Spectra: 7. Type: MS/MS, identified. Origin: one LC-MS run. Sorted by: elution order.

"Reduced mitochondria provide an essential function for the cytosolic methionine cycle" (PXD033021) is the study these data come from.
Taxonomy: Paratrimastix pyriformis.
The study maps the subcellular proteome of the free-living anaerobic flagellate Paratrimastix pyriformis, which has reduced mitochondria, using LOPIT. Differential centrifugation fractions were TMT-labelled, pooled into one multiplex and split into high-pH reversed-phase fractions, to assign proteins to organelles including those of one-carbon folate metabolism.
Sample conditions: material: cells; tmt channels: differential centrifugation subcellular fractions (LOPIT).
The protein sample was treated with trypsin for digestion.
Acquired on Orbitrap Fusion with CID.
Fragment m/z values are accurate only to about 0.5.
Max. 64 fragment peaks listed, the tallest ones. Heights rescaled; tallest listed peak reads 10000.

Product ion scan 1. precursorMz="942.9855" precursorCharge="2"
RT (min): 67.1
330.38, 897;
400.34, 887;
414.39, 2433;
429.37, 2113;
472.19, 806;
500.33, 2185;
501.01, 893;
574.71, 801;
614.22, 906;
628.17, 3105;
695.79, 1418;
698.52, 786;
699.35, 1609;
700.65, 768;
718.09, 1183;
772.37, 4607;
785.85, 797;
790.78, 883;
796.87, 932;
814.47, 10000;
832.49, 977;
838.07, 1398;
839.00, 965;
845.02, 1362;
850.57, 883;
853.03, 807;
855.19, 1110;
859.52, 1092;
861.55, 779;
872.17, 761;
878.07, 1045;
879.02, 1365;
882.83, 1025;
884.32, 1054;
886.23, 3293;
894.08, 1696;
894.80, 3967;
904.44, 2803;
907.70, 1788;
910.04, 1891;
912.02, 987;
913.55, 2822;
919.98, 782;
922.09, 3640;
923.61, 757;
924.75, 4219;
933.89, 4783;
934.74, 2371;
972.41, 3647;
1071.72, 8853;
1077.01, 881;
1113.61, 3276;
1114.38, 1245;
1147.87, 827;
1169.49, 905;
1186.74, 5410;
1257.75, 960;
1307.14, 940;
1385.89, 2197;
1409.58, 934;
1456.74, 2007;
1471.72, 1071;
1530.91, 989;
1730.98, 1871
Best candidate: (+229.16)-AGAAQADVAEGTAEAAPR
Estimated confidence: secure
Modified residues: a TMT 6/10/11-plex tag on the N-terminus
Precursor neutral mass: 1883.956 Da
Ions assigned:
330.38 a(2)
414.39 y(4)
429.37 b(3)
500.33 b(4)
614.22 y(6)
628.17 b(5)
698.52 y(7)-NH3
699.35 b(6)
772.37 y(8)
814.47 b(7)
913.55 b(8)
933.89 parent-H2O++
972.41 y(10)
1071.72 y(11)
1113.61 b(10)
1169.49 y(12)-NH3
1186.74 y(12)
1257.75 y(13)
1385.89 y(14)
1456.74 y(15)
1471.72 b(14)

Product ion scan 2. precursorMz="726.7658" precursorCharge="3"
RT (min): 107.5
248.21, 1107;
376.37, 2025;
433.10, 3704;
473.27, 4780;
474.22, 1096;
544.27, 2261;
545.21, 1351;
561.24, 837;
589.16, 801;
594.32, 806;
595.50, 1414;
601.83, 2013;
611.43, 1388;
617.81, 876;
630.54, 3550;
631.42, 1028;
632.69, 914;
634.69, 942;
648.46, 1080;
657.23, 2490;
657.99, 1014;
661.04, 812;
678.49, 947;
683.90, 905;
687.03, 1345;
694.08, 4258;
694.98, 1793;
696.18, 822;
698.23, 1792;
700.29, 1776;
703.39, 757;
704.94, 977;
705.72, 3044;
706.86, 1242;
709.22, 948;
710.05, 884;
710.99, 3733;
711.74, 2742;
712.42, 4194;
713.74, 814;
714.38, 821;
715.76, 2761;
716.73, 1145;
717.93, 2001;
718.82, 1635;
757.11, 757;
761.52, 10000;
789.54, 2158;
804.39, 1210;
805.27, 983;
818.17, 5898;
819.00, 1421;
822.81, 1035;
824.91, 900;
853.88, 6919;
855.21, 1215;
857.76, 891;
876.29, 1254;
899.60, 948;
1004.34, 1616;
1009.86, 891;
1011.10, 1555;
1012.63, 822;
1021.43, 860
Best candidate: (+229.16)-DLK(+229.16)PSMEYVIAPK(+229.16)
Estimated confidence: probable
Modified residues: a TMT 6/10/11-plex tag on the N-terminus, a TMT 6/10/11-plex tag on K3 and a TMT 6/10/11-plex tag on K13
Precursor neutral mass: 2177.276 Da
Ions assigned:
376.37 y(1)
473.27 y(2)
474.22 y(2) isotope
544.27 y(3)
630.54 b(7)++
657.23 y(4)
711.74 b(8)++
761.52 b(9)++
818.17 b(10)++
853.88 b(11)++

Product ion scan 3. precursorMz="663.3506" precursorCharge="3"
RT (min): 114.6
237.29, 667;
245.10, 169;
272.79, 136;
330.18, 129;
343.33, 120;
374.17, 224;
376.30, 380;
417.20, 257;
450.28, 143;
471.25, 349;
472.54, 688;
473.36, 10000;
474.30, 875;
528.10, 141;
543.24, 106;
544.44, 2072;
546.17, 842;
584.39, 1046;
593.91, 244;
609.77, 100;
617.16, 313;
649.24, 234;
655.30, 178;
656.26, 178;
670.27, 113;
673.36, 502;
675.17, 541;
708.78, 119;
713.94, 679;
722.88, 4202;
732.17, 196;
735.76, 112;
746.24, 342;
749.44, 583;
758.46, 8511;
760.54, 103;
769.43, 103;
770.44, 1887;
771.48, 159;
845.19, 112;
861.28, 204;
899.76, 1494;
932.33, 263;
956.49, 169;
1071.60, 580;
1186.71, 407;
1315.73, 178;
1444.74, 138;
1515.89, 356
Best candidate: (+229.16)-LQLWEGDDEEAPK(+229.16)
Estimated confidence: secure
Modified residues: a TMT 6/10/11-plex tag on the N-terminus and a TMT 6/10/11-plex tag on K13
Precursor neutral mass: 1987.030 Da
Ions assigned:
237.29 y(2)++
376.30 y(1)
471.25 b(2)
473.36 y(2)
474.30 y(2) isotope
544.44 y(3)
584.39 b(3)
593.91 b(8)++
649.24 b(9)-H2O++
673.36 y(4)
713.94 b(10)-H2O++
722.88 b(10)++
749.44 b(11)-H2O++
758.46 b(11)++
770.44 b(4)
771.48 b(4) isotope
899.76 b(5)
1071.60 b(7)
1186.71 b(8)
1315.73 b(9)
1444.74 b(10)
1515.89 b(11)

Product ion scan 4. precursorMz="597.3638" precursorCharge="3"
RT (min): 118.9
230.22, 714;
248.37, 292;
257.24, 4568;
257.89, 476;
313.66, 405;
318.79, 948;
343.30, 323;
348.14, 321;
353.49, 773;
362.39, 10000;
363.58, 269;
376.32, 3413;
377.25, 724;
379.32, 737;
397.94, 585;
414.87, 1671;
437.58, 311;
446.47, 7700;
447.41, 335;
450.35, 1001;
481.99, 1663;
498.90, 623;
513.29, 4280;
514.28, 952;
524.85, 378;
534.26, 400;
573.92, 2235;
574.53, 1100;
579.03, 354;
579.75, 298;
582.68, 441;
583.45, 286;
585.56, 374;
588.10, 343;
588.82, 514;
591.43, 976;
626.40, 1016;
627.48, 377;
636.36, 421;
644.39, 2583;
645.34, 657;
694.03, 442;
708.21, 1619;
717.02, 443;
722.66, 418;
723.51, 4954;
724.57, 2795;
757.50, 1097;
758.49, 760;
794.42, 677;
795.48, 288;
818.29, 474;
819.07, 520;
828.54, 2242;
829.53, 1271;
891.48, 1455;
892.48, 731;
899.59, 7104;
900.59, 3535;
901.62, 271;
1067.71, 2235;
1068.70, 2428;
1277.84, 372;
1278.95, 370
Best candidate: (+229.16)-LWDLAAPAPLHK(+229.16)
Estimated confidence: secure
Modified residues: a TMT 6/10/11-plex tag on the N-terminus and a TMT 6/10/11-plex tag on K12
Precursor neutral mass: 1789.070 Da
Ions assigned:
257.24 y(2)++
343.30 b(1)
362.39 y(4)++
376.32 y(1)
377.25 y(1) isotope
397.94 y(5)++
414.87 b(5)++
446.47 y(6)++
450.35 b(6)++
481.99 y(7)++
498.90 b(7)++
513.29 y(2)
514.28 y(2) isotope
534.26 b(8)++
573.92 y(9)++ or b(9)-H2O++
591.43 parent-H2O+++
626.40 y(3) or b(3)-H2O
644.39 b(3)
645.34 b(3) isotope
708.21 b(11)++
723.51 y(4)
757.50 b(4)
794.42 y(5)
795.48 y(5) isotope
828.54 b(5)
829.53 b(5) isotope
891.48 y(6)
892.48 y(6) isotope
899.59 b(6)
900.59 b(6) isotope
1067.71 b(8)
1277.84 b(10)
1278.95 b(10) isotope

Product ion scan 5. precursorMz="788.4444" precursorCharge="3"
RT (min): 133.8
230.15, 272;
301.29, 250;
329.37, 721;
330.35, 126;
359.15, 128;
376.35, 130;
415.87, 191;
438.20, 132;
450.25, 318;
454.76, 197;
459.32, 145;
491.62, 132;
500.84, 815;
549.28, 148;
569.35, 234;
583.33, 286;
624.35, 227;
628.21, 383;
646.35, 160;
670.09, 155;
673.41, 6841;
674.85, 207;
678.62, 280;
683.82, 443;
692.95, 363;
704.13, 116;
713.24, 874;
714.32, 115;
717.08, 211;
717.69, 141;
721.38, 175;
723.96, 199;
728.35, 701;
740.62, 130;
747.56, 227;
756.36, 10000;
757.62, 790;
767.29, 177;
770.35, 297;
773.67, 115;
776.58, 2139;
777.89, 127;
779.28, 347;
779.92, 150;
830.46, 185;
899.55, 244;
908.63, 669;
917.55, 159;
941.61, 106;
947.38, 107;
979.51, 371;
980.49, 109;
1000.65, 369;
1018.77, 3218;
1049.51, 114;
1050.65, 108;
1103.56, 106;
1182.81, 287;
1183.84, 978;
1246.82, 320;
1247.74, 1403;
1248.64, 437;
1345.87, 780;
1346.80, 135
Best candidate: (+229.16)-TFPAALSTPPTAAPLESPLPR
Estimated confidence: secure
Modified residues: a TMT 6/10/11-plex tag on the N-terminus
Precursor neutral mass: 2362.311 Da
Ions assigned:
450.25 a(2)
500.84 b(8)-H2O++
569.35 y(5)
673.41 y(13)++
692.95 b(12)++
728.35 b(13)++
776.58 b(14)++
899.55 b(7)-H2O
908.63 y(8)
979.51 y(9)
980.49 y(9) isotope
1000.65 b(8)-H2O
1018.77 b(8)
1345.87 y(13)
1346.80 y(13) isotope

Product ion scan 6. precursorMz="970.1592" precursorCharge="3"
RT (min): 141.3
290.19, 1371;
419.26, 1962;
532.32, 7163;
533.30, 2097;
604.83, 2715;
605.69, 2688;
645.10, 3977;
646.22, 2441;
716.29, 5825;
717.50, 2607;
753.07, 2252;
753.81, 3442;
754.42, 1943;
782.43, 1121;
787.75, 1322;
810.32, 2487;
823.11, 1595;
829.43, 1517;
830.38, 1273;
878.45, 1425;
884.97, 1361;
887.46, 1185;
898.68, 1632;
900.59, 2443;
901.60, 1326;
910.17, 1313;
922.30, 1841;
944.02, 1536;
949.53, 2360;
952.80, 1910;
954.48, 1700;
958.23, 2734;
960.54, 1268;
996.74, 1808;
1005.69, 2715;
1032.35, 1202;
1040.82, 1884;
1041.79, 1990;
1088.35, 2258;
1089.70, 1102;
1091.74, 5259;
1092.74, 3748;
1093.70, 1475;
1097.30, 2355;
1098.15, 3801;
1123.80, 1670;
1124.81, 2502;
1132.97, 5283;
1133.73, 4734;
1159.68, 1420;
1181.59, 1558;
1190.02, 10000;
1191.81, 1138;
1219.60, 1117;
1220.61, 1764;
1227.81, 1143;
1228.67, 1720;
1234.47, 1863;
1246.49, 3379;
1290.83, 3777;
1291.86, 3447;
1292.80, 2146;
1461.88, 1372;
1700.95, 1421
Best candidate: (+229.16)-LM(+15.99)ATNTTLGADNGIGDAM(+15.99)ALAILEDR
Estimated confidence: probable
Modified residues: a TMT 6/10/11-plex tag on the N-terminus, oxidation on M2 and oxidation on M18
Precursor neutral mass: 2907.456 Da
Ions assigned:
290.19 y(2)
419.26 y(3)
532.32 y(4)
645.10 y(5)
716.29 y(6)
753.81 b(13)++
787.75 y(15)++
810.32 b(14)++
829.43 y(7)
900.59 y(8)
901.60 y(8) isotope
960.54 b(7)-H2O
1040.82 b(19)++
1088.35 b(20)-H2O++
1091.74 b(8)
1092.74 b(8) isotope
1097.30 b(20)++
1132.97 b(21)++
1219.60 b(10)
1290.83 y(12)
1291.86 y(12) isotope

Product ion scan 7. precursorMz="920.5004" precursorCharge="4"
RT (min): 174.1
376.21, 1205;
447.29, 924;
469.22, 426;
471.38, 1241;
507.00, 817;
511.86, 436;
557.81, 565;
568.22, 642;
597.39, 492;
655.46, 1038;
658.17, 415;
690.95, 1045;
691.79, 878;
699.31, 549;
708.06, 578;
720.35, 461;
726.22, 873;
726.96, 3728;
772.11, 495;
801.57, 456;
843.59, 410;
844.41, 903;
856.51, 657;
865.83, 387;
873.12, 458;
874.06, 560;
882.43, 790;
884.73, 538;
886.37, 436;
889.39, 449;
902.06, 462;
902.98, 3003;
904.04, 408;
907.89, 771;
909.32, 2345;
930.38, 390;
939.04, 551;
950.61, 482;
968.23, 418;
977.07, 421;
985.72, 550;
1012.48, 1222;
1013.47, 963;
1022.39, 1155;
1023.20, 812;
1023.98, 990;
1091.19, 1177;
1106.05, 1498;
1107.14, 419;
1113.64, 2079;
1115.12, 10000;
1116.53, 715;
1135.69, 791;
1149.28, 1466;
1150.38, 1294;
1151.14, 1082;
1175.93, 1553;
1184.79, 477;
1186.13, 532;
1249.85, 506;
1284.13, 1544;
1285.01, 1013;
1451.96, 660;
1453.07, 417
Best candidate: (+229.16)-VMTPILGATPVAAPVVEGPNAETVLPLLTEM(+15.99)M(+15.99)R
Estimated confidence: probable
Modified residues: a TMT 6/10/11-plex tag on the N-terminus, oxidation on M31 and oxidation on M32
Precursor neutral mass: 3677.972 Da
Ions assigned:
469.22 y(3)
471.38 b(7)++
511.86 y(8)++
568.22 y(9)++
655.46 b(11)++
658.17 b(4)
690.95 b(12)++
699.31 y(5)
856.51 a(6)
1012.48 b(8)
1013.47 b(8) isotope
1022.39 y(8)
1023.20 y(8) isotope
1106.05 y(20)-NH3++ or y(20)-H2O++
1113.64 b(9)
1135.69 y(9)
1284.13 y(24)++
1451.96 b(13)
1453.07 b(13) isotope